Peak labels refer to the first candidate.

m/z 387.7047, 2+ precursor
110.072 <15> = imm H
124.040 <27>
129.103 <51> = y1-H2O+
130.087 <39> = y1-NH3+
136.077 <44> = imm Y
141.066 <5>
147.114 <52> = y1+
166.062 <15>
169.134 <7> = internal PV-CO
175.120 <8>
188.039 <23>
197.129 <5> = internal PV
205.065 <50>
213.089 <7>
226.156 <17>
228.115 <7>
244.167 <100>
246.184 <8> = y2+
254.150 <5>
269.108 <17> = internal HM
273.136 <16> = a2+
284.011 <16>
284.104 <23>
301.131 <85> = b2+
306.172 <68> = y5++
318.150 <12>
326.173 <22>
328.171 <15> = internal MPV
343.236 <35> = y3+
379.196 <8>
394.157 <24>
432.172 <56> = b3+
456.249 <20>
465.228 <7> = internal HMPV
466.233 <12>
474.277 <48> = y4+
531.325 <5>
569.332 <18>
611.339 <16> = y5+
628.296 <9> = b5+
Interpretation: YHMPVK, probability 99%
PTMs: none; Calculated monoisotopic mass: 773.3894 Da; Precursor mass error: +7.0 ppm; Matched intensity: 58%; Bonds covered: 5 of 5; Source protein: Interleukin-18 receptor accessory protein (IL18RAP, O95256); Location: 557-562; Stretches of unproven order: none

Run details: The sample analysed here came from Homo sapiens. Proteolytic enzyme: trypsin. Fragmented using HCD.